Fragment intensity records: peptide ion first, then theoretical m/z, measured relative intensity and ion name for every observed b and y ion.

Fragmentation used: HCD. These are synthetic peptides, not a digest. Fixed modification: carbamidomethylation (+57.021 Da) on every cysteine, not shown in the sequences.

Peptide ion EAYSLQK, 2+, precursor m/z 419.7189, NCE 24
(147.113,20) = y1
(201.087,8) = b2
(275.171,18) = y2
(319.679,35) = y5^2
(355.198,2) = y6^2
(388.255,28) = y3
(475.287,100) = y4
(638.351,42) = y5
(709.388,5) = y6

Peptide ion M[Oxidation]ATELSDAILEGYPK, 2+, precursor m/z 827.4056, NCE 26
(147.113,3) = y1
(219.080,91) = b2
(244.166,56) = y2
(320.127,25) = b3
(407.229,10) = y3
(449.170,30) = b4
(464.250,27) = y4
(562.254,20) = b5
(593.293,21) = y5
(603.324,2) = y11^2
(649.286,4) = b6
(706.377,34) = y6
(718.369,2) = y13^2
(764.313,5) = b7
(819.461,17) = y7
(835.350,7) = b8
(890.498,19) = y8
(948.434,6) = b9
(1005.525,30) = y9
(1061.518,3) = b10
(1092.557,100) = y10
(1190.561,2) = b11
(1205.641,49) = y11
(1247.582,2) = b12
(1334.684,40) = y12
(1410.646,2) = b13
(1435.731,39) = y13
(1506.769,6) = y14

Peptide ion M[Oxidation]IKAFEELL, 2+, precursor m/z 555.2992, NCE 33
(132.102,44) = y1
(245.186,28) = y2
(261.127,11) = b2
(368.689,9) = b6^2
(389.222,7) = b3
(433.210,11) = b7^2
(460.259,13) = b4
(607.327,15) = b5
(736.370,34) = b6
(849.472,4) = y7
(865.412,100) = b7
(978.496,12) = b8

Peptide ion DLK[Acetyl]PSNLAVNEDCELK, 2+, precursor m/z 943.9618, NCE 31
(147.113,11) = y1
(229.118,11) = b2
(399.224,70) = b3
(549.270,13) = y4
(664.297,9) = y5
(744.854,13) = y13^2
(793.340,5) = y6
(829.906,9) = y14^2
(907.383,33) = y7
(1006.451,28) = y8
(1077.488,44) = y9
(1190.572,14) = y10
(1304.615,4) = y11
(1391.647,13) = y12
(1488.700,100) = y13

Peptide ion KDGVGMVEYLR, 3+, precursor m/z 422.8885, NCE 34
(175.119,57) = y1
(226.137,1) = y3^2
(244.129,15) = b2
(288.203,25) = y2
(301.151,15) = b3
(400.219,5) = b4
(451.266,68) = y3
(457.241,32) = b5
(490.231,6) = b9^2
(580.309,100) = y4
(588.281,46) = b6
(679.377,27) = y5
(687.349,6) = b7
(816.392,1) = b8

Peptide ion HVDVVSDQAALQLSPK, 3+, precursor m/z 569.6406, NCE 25
(147.113,4) = y1
(237.135,7) = b2
(244.166,34) = y2
(275.653,18) = b5^2
(286.674,2) = y5^2
(319.169,5) = b6^2
(331.198,44) = y3
(343.216,9) = y6^2
(352.162,3) = b3
(376.682,11) = b7^2
(378.734,7) = y7^2
(414.253,5) = y8^2
(440.712,34) = b8^2
(444.282,21) = y4
(451.230,41) = b4
(476.230,76) = b9^2
(478.282,5) = y9^2
(511.749,29) = b10^2
(535.796,2) = y10^2
(550.298,84) = b5
(568.291,18) = b11^2
(572.340,42) = y5
(632.320,4) = b12^2
(637.330,29) = b6
(685.424,73) = y6
(688.862,13) = b13^2
(732.378,3) = b14^2
(752.357,29) = b7
(756.461,100) = y7
(827.499,60) = y8
(880.416,31) = b8
(951.453,17) = b9
(955.557,7) = y9
(1022.490,24) = b10
(1070.584,3) = y10
(1135.574,6) = b11
(1157.616,3) = y11
(1263.633,2) = b12

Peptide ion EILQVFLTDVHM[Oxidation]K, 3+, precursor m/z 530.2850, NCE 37
(147.113,11) = y1
(243.134,33) = b2
(265.641,7) = y4^2
(294.148,48) = y2
(323.155,3) = y5^2
(356.218,5) = b3
(373.679,15) = y6^2
(430.221,16) = y7^2
(431.207,65) = y3
(484.277,9) = b4
(503.755,17) = y8^2
(530.276,47) = y4
(553.289,4) = y9^2
(583.345,8) = b5
(645.302,43) = y5
(746.350,100) = y6
(859.434,52) = y7
(1006.503,40) = y8
(1105.571,13) = y9

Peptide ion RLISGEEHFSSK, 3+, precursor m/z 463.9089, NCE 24
(147.113,26) = y1
(234.145,12) = y2
(270.192,8) = b2
(303.156,53) = y5^2
(321.177,26) = y3
(328.690,3) = b6^2
(367.677,51) = y6^2
(383.277,18) = b3
(393.211,2) = b7^2
(432.198,4) = y7^2
(460.709,10) = y8^2
(461.741,100) = b8^2
(468.245,68) = y4
(470.309,13) = b4
(504.225,5) = y9^2
(527.330,30) = b5
(535.275,37) = b9^2
(560.767,3) = y10^2
(578.791,38) = b10^2
(605.304,40) = y5
(617.309,3) = y11^2
(622.307,36) = b11^2
(656.373,65) = b6
(734.347,14) = y6
(785.415,43) = b7
(863.389,2) = y7
(920.411,4) = y8
(922.474,4) = b8
(1007.443,3) = y9